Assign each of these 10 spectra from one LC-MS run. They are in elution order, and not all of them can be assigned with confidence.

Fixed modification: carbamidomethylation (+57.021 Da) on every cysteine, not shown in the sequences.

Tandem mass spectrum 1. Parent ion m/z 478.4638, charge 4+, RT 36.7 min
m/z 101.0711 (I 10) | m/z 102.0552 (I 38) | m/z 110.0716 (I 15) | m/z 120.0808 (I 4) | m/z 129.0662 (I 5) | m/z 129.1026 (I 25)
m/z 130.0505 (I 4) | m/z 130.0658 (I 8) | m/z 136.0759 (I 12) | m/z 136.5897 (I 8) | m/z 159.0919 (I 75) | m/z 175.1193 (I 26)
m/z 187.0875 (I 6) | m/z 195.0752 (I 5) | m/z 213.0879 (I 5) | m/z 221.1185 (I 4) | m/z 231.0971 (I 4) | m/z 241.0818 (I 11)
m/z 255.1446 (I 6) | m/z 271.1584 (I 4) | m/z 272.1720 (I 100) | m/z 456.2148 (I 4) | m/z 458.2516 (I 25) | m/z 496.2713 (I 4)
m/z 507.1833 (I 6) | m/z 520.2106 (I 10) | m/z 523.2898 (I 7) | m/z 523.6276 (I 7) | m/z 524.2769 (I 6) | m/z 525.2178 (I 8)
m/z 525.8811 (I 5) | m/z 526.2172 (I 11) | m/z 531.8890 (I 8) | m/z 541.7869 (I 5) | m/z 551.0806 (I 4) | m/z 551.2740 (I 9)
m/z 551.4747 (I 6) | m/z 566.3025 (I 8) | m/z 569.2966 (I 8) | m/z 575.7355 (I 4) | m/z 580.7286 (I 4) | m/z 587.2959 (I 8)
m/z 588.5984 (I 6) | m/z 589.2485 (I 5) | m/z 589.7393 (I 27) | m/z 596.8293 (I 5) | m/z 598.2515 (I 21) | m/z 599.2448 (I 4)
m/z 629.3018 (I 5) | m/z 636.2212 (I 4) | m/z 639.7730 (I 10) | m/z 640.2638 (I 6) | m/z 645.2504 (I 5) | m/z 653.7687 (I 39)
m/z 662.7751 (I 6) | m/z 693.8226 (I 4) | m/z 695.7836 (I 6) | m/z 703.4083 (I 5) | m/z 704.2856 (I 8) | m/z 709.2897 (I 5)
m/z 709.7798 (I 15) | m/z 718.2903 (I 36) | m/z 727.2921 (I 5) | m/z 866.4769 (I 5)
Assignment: EEEHEQREEQEWPR
Confidence in the match: 90%
Molecular formula: C79H115N25O31
Precursor mass error: +3.7 ppm
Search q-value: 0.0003
Measured neutral mass: 1909.826 Da
Peptide ends: one end was not made by the enzyme
Residues the ladder does not order: E1-H4, Q6-Q10
Fragment assignments: Imm-Q (101.0711) | a1 (102.0552) | Imm-H (110.0716) | y2++ (136.5897) | Imm-W (159.0919) | y1 (175.1193) | y3-NH3++ (221.1185) | a2 (231.0971) | b2-H2O (241.0818) | y2-NH3 (255.1446) | y2 (272.1720) | y3 (458.2516) | b4-H2O (507.1833) | b8-H2O++ (525.2178) | y4 (587.2959) | b9-H2O++ (589.7393) | y9++ (629.3018) | b5-H2O (636.2212) | b10-H2O++ (653.7687) | b10++ (662.7751) | y10++ (693.8226) | b11-H2O++ (718.2903) | b11++ (727.2921)

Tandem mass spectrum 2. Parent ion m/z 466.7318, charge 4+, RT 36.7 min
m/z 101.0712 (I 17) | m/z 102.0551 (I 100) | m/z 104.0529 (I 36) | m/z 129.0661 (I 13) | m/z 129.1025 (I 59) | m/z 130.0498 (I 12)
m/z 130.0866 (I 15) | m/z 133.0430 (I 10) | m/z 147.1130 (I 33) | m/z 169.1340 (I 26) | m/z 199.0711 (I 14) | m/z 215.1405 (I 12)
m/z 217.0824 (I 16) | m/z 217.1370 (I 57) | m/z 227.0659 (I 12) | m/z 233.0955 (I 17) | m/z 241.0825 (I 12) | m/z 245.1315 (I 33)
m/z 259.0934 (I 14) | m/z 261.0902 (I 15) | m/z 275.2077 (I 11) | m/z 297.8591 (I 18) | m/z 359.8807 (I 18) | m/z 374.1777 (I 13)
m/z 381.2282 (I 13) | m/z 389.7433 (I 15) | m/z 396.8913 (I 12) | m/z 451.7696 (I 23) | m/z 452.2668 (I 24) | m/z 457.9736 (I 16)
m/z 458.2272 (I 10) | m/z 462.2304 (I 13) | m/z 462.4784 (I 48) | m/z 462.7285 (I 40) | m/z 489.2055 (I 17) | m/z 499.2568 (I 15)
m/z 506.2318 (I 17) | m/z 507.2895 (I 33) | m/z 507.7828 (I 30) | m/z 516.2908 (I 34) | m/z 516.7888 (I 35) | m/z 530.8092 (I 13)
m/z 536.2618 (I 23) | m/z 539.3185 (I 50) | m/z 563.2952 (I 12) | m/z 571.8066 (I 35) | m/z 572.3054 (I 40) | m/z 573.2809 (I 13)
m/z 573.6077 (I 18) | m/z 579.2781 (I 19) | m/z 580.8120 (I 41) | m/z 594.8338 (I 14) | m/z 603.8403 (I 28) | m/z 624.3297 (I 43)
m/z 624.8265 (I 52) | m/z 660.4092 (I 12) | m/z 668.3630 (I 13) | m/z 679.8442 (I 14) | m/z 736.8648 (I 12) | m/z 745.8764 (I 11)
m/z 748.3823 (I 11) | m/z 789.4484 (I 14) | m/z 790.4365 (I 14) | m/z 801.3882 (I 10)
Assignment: IMEN[Deamidated]QSEELEEKQKK
Confidence in the match: 85%
Also possible: IMENQ[Deamidated]SEELEEKQKK (confidence 10%)
The doubt is over which residue is modified.
Molecular formula: C77H130N20O31S
Precursor mass error: +2.6 ppm
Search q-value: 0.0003
Measured neutral mass: 1862.898 Da
Residues the ladder does not order: I1-M2, E11-Q13
Fragment assignments (top candidate): Imm-Q (101.0712) | Imm-E (102.0551) | Imm-M (104.0529) | y1-H2O (129.1025) | y1-NH3 (130.0866) | y1 (147.1130) | internal SE-H2O (199.0711) | internal SE (217.0824) | a2 (217.1370) | internal ME-CO (233.0955) | internal EE-H2O (241.0825) | b2 (245.1315) | internal EE (259.0934) | internal ME (261.0902) | y2 (275.2077) | b3 (374.1777) | y7++ (451.7696) | y7++ M+1 (452.2668) | p-H2O++++ (462.2304) | p-NH3++++ (462.4784) | p-NH3++++ M+1 (462.7285) | b4 (489.2055) | y8-H2O++ (507.2895) | y8-NH3++ (507.7828) | y8++ (516.2908) | y8++ M+1 (516.7888) | y9-H2O++ (571.8066) | y9-NH3++ (572.3054) | b14+++ (573.2809) | y9++ (580.8120) | y10++ (624.3297) | y10++ M+1 (624.8265) | y5 (660.4092) | y11-NH3++ (679.8442) | y12-H2O++ (736.8648) | y12++ (745.8764) | y6 (789.4484) | y13-H2O++ (801.3882)

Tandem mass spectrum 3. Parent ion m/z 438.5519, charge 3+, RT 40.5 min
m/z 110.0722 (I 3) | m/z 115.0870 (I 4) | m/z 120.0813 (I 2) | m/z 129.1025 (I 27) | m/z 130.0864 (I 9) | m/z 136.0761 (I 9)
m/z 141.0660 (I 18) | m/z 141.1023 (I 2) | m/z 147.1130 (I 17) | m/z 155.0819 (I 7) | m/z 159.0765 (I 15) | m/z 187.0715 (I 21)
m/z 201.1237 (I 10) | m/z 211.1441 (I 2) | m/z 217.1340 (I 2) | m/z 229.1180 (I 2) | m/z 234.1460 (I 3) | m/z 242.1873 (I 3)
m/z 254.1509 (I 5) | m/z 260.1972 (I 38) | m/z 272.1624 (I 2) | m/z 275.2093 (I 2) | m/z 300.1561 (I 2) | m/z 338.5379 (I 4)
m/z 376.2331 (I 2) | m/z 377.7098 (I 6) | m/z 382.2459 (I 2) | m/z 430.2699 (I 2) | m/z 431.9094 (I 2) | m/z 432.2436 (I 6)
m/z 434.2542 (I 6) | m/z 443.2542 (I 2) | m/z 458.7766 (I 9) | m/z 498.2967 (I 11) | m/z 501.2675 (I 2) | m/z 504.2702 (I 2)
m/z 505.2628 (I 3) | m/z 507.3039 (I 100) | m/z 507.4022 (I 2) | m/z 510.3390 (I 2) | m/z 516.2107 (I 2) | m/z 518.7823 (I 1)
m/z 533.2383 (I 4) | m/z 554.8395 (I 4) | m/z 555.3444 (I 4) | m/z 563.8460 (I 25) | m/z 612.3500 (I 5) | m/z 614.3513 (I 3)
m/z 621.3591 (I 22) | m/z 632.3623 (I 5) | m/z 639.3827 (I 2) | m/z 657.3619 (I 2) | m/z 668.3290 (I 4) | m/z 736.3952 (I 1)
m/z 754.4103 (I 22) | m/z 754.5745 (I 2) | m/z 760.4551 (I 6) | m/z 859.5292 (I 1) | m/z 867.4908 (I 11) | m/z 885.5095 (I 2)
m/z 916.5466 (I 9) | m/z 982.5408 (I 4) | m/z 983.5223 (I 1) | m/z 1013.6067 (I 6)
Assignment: PASYNLYDDKK
Confidence in the match: 75%
Measured neutral mass: 1312.634 Da
Fragment assignments: y1-H2O (129.1025) | y1-NH3 (130.0864) | Imm-Y (136.0761) | a2 (141.1023) | y1 (147.1130) | y2 (275.2093) | y4 (505.2628) | b5-NH3 (516.2107) | b5 (533.2383) | y5 (668.3290)

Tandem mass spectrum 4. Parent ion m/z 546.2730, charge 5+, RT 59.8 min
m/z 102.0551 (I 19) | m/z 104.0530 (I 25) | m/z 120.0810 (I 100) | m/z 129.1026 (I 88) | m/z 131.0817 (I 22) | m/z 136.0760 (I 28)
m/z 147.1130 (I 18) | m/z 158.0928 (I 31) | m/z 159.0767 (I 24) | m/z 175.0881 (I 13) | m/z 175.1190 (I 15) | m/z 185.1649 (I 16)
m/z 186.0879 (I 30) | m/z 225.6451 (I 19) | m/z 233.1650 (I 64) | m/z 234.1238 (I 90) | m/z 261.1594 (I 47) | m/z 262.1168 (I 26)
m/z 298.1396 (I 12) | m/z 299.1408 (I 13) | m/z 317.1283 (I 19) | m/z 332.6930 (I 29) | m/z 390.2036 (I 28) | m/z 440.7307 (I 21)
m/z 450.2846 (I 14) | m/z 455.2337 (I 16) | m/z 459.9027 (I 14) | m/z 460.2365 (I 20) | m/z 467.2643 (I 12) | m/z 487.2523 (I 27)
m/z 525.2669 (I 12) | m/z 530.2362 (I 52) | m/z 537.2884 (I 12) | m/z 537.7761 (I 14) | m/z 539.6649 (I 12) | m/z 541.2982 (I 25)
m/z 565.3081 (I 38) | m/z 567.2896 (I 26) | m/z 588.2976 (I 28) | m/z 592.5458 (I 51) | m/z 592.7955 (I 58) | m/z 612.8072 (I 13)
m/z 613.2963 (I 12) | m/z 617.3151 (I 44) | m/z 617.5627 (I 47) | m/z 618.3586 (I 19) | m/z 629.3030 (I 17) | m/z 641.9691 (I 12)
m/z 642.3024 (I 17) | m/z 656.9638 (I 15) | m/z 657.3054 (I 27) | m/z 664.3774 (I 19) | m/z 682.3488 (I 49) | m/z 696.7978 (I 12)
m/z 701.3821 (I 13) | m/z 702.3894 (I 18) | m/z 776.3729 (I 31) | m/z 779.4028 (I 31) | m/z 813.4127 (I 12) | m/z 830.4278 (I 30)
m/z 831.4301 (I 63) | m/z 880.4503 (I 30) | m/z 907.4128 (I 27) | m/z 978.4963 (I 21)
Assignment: NFVSEKVN[Deamidated]DMAKPEASVTDVDFKR
Confidence in the match: 60%
Also possible: N[Deamidated]FVSEKVNDMAKPEASVTDVDFKR (confidence 15%); NFVSEKVNDMAKPEASVTDVDFKR with an M+1 precursor (confidence 5%)
Measured neutral mass: 2726.329 Da
Fragment assignments (top candidate): Imm-E (102.0551) | Imm-M (104.0530) | Imm-F (120.0810) | y1-NH3 (158.0928) | y1 (175.1190) | y3++ (225.6451) | a2 (234.1238) | b2 (262.1168) | internal PEA (298.1396) | y5++ (332.6930) | y6++ (390.2036) | y7++ (440.7307) | y3 (450.2846) | y12+++ (455.2337) | b8++ (460.2365) | y9-NH3++ (525.2669) | y4 (565.3081) | y17+++ (641.9691) | y17+++ M+1 (642.3024) | y5 (664.3774) | y12++ (682.3488) | y6 (779.4028) | y7 (880.4503)

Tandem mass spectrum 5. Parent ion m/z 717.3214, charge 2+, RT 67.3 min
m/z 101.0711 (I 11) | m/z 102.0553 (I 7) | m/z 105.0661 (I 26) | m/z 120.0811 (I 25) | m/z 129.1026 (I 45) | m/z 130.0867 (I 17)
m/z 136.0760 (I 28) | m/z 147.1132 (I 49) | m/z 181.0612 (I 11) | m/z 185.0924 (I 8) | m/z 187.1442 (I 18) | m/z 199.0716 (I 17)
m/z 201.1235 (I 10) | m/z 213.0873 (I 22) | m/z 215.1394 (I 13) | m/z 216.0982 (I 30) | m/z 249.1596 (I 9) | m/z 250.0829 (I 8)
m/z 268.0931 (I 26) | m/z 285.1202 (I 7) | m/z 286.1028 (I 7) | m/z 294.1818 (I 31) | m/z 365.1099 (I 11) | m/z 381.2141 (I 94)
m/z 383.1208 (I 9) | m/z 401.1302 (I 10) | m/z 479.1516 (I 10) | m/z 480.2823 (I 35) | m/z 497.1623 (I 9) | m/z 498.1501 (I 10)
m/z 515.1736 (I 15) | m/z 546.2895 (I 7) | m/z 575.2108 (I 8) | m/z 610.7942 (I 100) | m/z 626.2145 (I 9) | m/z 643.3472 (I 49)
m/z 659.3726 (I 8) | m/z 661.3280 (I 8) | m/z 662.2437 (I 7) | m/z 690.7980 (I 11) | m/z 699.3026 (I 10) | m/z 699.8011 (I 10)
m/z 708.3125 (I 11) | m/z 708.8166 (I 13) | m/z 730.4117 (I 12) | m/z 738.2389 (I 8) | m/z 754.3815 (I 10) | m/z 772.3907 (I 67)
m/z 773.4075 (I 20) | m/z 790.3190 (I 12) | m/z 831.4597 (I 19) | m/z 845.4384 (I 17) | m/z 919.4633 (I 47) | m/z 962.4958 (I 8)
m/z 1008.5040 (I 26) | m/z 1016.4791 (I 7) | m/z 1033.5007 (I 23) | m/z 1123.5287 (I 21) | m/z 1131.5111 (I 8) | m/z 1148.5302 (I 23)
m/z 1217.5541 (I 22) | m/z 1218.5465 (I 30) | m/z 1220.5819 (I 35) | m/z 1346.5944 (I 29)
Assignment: no peptide assigned
Measured neutral mass: 1432.628 Da

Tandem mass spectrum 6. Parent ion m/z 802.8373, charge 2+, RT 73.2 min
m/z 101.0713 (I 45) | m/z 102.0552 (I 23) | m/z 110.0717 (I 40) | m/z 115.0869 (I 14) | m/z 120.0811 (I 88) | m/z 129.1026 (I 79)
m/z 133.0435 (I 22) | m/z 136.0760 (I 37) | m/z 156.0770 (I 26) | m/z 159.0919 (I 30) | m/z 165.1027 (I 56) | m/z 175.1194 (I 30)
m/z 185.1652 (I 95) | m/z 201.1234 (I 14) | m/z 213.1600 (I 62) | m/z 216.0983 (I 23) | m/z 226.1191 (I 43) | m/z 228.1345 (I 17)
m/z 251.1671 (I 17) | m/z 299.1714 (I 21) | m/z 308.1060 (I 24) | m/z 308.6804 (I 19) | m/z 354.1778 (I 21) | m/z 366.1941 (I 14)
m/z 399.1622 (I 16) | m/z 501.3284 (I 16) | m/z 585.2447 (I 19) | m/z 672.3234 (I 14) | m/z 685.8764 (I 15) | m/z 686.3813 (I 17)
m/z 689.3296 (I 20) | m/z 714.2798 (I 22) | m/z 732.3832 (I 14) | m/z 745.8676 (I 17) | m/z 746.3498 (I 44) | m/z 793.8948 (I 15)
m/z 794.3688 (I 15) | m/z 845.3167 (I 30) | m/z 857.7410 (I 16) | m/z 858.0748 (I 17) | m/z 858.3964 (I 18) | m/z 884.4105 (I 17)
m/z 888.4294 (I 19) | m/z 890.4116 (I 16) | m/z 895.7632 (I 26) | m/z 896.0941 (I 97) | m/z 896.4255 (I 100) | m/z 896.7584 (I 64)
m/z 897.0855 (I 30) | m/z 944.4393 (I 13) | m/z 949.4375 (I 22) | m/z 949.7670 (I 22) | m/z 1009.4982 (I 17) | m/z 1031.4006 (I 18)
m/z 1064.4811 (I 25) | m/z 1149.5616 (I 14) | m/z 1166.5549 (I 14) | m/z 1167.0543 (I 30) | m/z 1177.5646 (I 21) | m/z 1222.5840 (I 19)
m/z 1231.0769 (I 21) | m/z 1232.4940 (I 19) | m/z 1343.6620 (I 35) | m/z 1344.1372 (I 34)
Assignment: VGSQSNWMEWDQH with an M+1 precursor
Confidence in the match: 95%
Molecular formula: C69H94N20O23S
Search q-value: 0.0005
Measured neutral mass: 1603.660 Da (M+1 peak)
Residues the ladder does not order: V1-Q4, S5-N6, D11-Q12
Fragment assignments: Imm-Q (101.0713) | Imm-E (102.0552) | Imm-H (110.0717) | a2 (129.1026) | y1 (156.0770) | Imm-W (159.0919) | b3-H2O (226.1191) | b4-H2O (354.1778) | y3 (399.1622) | y4 (585.2447) | y5 (714.2798) | y6 (845.3167) | y7 (1031.4006) | y9 (1232.4940)

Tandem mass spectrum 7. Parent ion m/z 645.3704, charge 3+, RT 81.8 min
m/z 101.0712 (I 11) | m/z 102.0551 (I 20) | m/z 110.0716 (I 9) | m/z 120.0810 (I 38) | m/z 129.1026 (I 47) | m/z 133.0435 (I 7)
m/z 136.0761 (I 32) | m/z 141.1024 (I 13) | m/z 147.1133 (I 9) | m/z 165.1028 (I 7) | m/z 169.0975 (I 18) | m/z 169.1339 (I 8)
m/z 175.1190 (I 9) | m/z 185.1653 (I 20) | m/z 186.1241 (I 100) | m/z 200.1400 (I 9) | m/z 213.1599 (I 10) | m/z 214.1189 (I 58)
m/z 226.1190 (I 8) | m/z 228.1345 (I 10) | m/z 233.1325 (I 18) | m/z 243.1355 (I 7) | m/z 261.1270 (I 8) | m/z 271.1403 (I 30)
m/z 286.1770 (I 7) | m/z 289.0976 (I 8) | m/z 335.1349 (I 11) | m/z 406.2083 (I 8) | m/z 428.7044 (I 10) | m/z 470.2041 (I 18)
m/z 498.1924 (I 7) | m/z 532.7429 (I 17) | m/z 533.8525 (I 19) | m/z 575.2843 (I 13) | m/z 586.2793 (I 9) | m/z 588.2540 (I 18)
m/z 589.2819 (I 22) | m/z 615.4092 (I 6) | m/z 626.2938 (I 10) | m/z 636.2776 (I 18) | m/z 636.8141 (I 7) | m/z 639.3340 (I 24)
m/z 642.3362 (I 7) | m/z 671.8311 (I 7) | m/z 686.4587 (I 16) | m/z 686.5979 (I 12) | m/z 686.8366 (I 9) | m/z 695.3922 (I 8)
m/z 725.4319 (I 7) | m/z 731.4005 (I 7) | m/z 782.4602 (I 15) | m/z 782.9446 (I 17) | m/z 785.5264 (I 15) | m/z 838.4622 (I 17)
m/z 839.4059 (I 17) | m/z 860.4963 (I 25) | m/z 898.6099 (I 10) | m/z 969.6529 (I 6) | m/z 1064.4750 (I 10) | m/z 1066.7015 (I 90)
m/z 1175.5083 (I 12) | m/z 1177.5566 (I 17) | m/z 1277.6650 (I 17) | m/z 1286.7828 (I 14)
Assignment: NVGVGGYGYPALVALNLKK with an M+1 precursor
Confidence in the match: 99%
Molecular formula: C90H145N23O24
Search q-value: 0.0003
Measured neutral mass: 1933.089 Da (M+1 peak)
Residues the ladder does not order: N1-V2, V4-G6, G8-Y9, A14-K18
Fragment assignments: y1-H2O (129.1026) | Imm-Y (136.0761) | internal PA-CO (141.1024) | y1 (147.1133) | internal PA (169.0975) | internal LV-CO (185.1653) | a2 (186.1241) | internal LN-CO (200.1400) | internal LV (213.1599) | b2 (214.1189) | internal LN (228.1345) | b3 (271.1403) | internal GGYG (335.1349) | y10++ (533.8525) | y6 (686.4587) | y13++ (725.4319) | y7 (785.5264) | y17++ (860.4963) | y8 (898.6099) | y9 (969.6529) | y10 (1066.7015) | y12 (1286.7828)

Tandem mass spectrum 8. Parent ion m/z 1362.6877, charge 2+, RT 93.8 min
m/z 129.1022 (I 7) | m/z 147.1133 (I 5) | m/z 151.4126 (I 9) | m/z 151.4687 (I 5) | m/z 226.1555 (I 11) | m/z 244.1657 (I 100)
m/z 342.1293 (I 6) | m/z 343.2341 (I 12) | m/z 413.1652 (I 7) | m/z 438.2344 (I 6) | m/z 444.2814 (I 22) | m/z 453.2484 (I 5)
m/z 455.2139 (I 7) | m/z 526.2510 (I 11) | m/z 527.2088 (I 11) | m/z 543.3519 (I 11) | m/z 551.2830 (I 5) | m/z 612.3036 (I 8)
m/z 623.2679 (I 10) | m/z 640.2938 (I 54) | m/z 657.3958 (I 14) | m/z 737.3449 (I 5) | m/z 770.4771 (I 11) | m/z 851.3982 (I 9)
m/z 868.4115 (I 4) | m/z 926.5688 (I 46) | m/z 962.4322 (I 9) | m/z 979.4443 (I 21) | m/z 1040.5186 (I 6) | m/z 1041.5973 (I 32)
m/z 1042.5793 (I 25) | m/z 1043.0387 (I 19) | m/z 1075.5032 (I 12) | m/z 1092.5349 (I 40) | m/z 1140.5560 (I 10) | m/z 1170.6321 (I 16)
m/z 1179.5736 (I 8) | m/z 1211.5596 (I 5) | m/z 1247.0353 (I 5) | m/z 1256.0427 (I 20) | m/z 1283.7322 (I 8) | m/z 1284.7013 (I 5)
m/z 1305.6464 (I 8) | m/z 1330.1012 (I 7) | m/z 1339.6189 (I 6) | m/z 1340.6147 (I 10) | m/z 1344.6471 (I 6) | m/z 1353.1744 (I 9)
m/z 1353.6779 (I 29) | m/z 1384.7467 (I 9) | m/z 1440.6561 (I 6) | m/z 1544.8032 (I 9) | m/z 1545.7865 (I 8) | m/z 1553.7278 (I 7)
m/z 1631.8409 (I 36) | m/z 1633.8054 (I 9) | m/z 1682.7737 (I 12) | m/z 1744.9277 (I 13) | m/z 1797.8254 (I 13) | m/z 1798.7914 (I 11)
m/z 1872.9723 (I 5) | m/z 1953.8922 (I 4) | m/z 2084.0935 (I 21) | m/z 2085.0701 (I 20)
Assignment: LPEDANPNQISCTLEN[Deamidated]GVLNVTVPK with an M+1 precursor
Confidence in the match: 90%
Molecular formula: C116H191N31O42S
Measured neutral mass: 2723.361 Da (M+1 peak)
Residues the ladder does not order: P2-D4, G17-V18
Fragment assignments: y1-H2O (129.1022) | y1 (147.1133) | y2-H2O (226.1555) | y2 (244.1657) | internal PED (342.1293) | y3 (343.2341) | internal PEDA (413.1652) | y4 (444.2814) | internal PNQI (453.2484) | b4 (455.2139) | b5 (526.2510) | internal PEDAN (527.2088) | y5 (543.3519) | a6 (612.3036) | b6-NH3 (623.2679) | b6 (640.2938) | y6 (657.3958) | b7 (737.3449) | y7 (770.4771) | b8 (851.3982) | y9 (926.5688) | b9-NH3 (962.4322) | b9 (979.4443) | y10 (1041.5973) | b10-NH3 (1075.5032) | b10 (1092.5349) | y11 (1170.6321) | b11 (1179.5736) | y12 (1283.7322) | y24++ (1305.6464) | b12 (1339.6189) | b12 M+1 (1340.6147) | p-H2O++ (1353.1744) | p-NH3++ (1353.6779) | b13 (1440.6561) | y14 (1544.8032) | b14 (1553.7278) | y15 (1631.8409) | b15 (1682.7737) | y16 (1744.9277) | b16 (1797.8254) | y17 (1872.9723) | b18 (1953.8922) | y19 (2084.0935)

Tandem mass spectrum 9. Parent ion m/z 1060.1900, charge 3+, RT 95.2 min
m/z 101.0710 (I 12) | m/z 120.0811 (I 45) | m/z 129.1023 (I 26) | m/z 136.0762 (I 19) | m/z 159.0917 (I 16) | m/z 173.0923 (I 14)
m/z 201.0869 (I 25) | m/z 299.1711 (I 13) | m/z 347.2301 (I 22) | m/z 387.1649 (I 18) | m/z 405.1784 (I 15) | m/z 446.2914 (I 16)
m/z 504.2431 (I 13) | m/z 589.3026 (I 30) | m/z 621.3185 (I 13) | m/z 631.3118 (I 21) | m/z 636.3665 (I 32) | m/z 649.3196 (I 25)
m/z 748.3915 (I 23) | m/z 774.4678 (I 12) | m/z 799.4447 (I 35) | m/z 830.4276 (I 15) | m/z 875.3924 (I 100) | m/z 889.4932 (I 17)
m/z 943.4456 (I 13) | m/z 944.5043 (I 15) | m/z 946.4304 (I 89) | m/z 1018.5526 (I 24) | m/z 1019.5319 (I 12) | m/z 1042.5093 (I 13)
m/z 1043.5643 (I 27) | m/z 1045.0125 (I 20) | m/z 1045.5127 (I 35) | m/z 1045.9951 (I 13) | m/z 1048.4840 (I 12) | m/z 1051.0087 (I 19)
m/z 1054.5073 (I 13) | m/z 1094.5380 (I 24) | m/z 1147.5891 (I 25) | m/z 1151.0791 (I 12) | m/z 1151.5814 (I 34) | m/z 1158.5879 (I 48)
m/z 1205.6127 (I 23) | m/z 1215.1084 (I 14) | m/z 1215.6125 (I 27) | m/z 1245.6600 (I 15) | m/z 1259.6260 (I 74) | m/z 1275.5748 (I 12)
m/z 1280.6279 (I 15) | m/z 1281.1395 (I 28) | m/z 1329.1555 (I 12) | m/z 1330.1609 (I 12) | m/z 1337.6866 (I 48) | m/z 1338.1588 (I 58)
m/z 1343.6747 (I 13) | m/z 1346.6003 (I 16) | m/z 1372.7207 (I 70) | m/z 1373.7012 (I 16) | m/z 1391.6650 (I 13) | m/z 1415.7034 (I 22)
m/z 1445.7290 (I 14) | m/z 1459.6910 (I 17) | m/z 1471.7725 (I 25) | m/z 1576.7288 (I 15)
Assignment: EAFGVNMQIVRN[Deamidated]LQGENEEEDSGAIVTVK with an M+1 precursor
Confidence in the match: 55%
Also possible: EAFGVNMQIVRNLQ[Deamidated]GENEEEDSGAIVTVK with an M+1 precursor (confidence 15%)
Measured neutral mass: 3177.548 Da (M+1 peak)
Fragment assignments (top candidate): Imm-Q (101.0710) | Imm-F (120.0811) | y1-H2O (129.1023) | a2 (173.0923) | b2 (201.0869) | internal LQG (299.1711) | y3 (347.2301) | b4-H2O (387.1649) | b4 (405.1784) | y4 (446.2914) | b5 (504.2431) | y8 (774.4678) | y9 (889.4932) | y10 (1018.5526) | y19++ (1045.0125) | y19++ M+1 (1045.5127) | y20++ (1094.5380) | y11 (1147.5891) | y21++ (1151.0791) | y21++ M+1 (1151.5814) | y22++ (1215.1084) | y22++ M+1 (1215.6125) | b11 (1245.6600) | y23++ (1280.6279) | y23++ M+1 (1281.1395) | y24-NH3++ (1329.1555) | y26++ (1415.7034) | y15 (1576.7288)

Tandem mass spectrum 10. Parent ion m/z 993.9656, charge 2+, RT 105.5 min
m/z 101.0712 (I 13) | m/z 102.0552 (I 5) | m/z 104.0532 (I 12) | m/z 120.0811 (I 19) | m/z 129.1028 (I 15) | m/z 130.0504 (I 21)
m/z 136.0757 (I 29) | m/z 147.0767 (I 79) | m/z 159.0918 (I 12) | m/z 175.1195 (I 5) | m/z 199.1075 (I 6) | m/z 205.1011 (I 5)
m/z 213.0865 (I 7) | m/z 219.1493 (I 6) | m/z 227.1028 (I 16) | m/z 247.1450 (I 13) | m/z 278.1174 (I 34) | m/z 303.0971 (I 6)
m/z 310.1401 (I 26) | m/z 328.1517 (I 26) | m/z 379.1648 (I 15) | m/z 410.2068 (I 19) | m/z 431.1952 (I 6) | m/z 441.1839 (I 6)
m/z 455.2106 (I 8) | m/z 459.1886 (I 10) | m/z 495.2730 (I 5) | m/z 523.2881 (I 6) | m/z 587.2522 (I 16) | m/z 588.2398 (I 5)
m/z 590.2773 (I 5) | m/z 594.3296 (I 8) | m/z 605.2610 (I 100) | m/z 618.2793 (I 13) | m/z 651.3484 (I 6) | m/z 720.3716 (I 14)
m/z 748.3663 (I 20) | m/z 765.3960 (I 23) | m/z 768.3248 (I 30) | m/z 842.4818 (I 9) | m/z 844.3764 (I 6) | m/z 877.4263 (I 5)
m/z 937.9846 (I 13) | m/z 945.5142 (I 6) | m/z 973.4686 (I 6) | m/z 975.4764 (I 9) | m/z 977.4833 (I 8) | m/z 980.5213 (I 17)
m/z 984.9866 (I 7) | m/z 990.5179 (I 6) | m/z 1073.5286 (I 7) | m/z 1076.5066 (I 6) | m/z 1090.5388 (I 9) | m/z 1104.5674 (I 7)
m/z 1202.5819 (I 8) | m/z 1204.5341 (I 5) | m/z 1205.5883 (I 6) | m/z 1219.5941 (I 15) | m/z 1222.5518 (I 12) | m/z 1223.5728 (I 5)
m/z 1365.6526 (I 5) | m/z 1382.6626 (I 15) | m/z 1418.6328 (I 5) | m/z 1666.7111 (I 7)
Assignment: VFYLAGNPDIEYPETMQ
Confidence in the match: 99%
Molecular formula: C91H131N19O29S
Precursor mass error: +4.3 ppm
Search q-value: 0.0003
Measured neutral mass: 1985.917 Da
Peptide ends: one end was not made by the enzyme
Residues the ladder does not order: V1-F2, P8-D9, I10-E11, P13-E14
Fragment assignments: Imm-Q (101.0712) | Imm-E (102.0552) | Imm-M (104.0532) | Imm-F (120.0811) | y1-NH3 (130.0504) | Imm-Y (136.0757) | y1 (147.0767) | internal PE-CO (199.1075) | internal PD (213.0865) | a2 (219.1493) | internal PE (227.1028) | b2 (247.1450) | y2 (278.1174) | internal PET-H2O (310.1401) | internal PET (328.1517) | y3 (379.1648) | b3 (410.2068) | internal PETM (459.1886) | b4 (523.2881) | y5-H2O (587.2522) | y5-NH3 (588.2398) | b5 (594.3296) | y5 (605.2610) | internal PDIEY (618.2793) | b6 (651.3484) | b7-NH3 (748.3663) | b7 (765.3960) | y6 (768.3248) | b9 (977.4833) | b10-NH3 (1073.5286) | b11-NH3 (1202.5819) | y10-H2O (1204.5341) | b11 (1219.5941) | b12-NH3 (1365.6526) | b12 (1382.6626)

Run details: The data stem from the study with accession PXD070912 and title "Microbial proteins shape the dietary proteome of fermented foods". Experimental condition: material: tempeh; extract: SDS lysate, S-Trap tryptic peptides. The digest was prepared with trypsin. The instrument in this experiment was Orbitrap Exploris 480; ions were fragmented by HCD.